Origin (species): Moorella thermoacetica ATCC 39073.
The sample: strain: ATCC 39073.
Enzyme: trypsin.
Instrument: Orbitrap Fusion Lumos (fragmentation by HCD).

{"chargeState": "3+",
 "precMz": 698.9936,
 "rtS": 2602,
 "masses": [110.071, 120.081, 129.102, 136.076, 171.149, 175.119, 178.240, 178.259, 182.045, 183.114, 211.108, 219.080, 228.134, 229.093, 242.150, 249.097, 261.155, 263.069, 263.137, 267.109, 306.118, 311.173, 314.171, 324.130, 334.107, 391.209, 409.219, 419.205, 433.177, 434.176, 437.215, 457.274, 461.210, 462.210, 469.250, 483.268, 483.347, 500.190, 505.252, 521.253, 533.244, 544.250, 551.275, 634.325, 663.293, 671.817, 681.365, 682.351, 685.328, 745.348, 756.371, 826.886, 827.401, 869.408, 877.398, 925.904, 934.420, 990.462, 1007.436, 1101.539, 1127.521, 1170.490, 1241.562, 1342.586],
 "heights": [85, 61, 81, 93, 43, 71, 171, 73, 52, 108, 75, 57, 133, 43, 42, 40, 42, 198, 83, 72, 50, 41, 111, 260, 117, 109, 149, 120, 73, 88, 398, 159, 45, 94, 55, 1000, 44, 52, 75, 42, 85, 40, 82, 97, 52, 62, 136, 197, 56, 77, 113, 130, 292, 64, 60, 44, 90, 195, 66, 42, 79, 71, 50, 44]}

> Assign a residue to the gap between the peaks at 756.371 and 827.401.
The gap amounts to 71.030; the matching residue is alanine (A) at residue mass 71.037.

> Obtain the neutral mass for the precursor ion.
Applying (m/z − 1.00728) × 3 yields 2093.959 Da.

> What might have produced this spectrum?
- LNNTYFTNHYAASDPNPR (confidence 0.99)

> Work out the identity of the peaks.
immonium H at 110.071, immonium F at 120.081, immonium Y at 136.076, y1 at 175.119, b2-NH3 at 211.108, b2 at 228.134, internal-NN at 229.093, y4 at 483.268, b9-H2O(2+) at 544.250, y12-NH3(2+) at 663.293, y12(2+) at 671.817, y6 at 685.328, y13(2+) at 745.348, y7 at 756.371, y14(2+) at 826.886, y8 at 827.401, y15(2+) at 877.398, y16-NH3(2+) at 925.904, y16(2+) at 934.420, y9 at 990.462, y10 at 1127.521, y11 at 1241.562

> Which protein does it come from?
Amino acid/amide ABC transporter substrate-binding protein, HAAT family (Moth_2502, Q2RFK5), residues 290 to 307; the same sequence is also encoded elsewhere (other genes: 2).

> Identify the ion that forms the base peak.
m/z 483.268 is assigned as y4, that is, the last 4 residues (PNPR), charge 1+.

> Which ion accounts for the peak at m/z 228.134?
The annotation at m/z 228.134 is b2, which stands for the first 2 residues (LN), charge 1+.